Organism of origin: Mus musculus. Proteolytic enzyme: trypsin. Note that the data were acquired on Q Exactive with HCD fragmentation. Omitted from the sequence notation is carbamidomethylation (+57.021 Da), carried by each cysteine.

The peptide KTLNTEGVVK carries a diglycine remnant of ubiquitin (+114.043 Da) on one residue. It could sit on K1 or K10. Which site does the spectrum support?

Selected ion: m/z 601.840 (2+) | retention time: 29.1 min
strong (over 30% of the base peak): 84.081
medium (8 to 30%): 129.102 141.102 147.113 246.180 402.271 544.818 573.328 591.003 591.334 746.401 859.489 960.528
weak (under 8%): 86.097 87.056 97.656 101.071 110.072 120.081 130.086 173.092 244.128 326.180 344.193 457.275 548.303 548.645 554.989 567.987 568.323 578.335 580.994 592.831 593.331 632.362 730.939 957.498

Modified at K1: K(+114.04)TLNTEGVVK. What is seen for y1 at 147.113, y8 at 859.489 and y9 at 960.528 fits K1 and does not fit K10.

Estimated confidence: high, 99%
Fragment matches:
84.081: K-NH3 immonium
86.097: L/I immonium
87.056: N immonium
129.102: y1-H2O
130.086: y1-NH3
147.113: y1
246.180: y2
326.180: b2-H2O
344.193: b2
402.271: y4
457.275: b3
592.831: p-H2O^2
593.331: p-NH3^2
632.362: y6
746.401: y7
859.489: y8
957.498: b8
960.528: y9